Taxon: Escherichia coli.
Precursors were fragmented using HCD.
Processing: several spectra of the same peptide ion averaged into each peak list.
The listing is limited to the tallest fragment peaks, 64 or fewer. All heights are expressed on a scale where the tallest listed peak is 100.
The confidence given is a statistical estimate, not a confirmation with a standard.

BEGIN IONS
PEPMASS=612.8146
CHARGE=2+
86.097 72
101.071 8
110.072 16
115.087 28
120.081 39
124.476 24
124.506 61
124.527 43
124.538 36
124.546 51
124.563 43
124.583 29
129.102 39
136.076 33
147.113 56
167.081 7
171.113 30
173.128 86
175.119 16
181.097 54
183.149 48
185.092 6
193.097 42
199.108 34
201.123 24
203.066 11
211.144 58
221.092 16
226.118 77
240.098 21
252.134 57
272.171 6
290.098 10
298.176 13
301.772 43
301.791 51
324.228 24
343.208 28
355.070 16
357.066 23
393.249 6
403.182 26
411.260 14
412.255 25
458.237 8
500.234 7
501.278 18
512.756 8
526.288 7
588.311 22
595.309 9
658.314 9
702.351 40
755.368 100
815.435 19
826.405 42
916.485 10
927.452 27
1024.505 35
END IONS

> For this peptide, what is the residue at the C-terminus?
R = arginine.

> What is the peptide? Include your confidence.
1. TVPTAPAEDAPR | 0.99

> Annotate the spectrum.
a(2) at 173.128, y(1) at 175.119, b(2) at 201.123, y(2) at 272.171, b(3) at 298.176, y(3) at 343.208, y(4) at 458.237, y(10) 2+ at 512.756, y(6) at 658.314, y(7) at 755.368, y(8) at 826.405, y(9) at 927.452, y(10) at 1024.505

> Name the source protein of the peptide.
Biosynthetic arginine decarboxylase (speA, P21170), residues 385 to 396.